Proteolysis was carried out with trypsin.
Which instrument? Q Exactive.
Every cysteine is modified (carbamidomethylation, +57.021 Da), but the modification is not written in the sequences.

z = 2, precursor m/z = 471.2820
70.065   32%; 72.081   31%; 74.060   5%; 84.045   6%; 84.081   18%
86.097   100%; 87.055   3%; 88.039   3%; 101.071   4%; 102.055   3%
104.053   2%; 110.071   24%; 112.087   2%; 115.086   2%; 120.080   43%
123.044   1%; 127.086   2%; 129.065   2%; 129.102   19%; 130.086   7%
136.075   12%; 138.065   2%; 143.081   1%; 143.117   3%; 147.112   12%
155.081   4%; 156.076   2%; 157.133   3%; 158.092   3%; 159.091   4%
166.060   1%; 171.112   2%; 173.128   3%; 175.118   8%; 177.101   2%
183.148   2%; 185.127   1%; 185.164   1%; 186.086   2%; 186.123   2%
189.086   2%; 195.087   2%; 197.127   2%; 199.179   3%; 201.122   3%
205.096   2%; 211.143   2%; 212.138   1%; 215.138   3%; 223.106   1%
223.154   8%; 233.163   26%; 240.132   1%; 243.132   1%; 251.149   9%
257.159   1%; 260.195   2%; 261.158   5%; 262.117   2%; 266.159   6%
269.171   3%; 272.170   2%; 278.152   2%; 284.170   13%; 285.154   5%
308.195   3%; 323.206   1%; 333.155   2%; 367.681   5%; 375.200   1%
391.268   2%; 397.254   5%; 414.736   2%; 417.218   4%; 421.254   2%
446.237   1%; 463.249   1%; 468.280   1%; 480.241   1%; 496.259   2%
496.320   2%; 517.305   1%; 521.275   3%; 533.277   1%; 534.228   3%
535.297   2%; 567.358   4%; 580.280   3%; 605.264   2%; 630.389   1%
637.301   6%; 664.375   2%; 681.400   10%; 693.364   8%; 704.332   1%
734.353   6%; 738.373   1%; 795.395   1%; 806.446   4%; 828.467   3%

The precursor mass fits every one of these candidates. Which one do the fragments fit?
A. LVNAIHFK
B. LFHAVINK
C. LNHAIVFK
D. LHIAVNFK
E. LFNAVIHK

The answer is LFNAVIHK, option E.

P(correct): 0.99
Ion assignments:
72.08	Imm-V
84.08	Imm-K-NH3
86.10	Imm-L/I
87.06	Imm-N
110.07	Imm-H
120.08	Imm-F
129.10	y1-H2O
130.09	y1-NH3
143.12	internal AV-CO
147.11	y1
158.09	internal NA-CO
171.11	internal AV
186.09	internal NA
223.15	internal IH-CO
233.16	a2
251.15	internal IH
261.16	b2
262.12	internal FN
266.16	y2-H2O
284.17	y2
285.15	internal NAV
333.16	internal FNA
375.20	b3
397.25	y3
414.74	y7²⁺
421.25	internal AVIH
446.24	b4
496.32	y4
567.36	y5
664.38	y6-NH3
681.40	y6
828.47	y7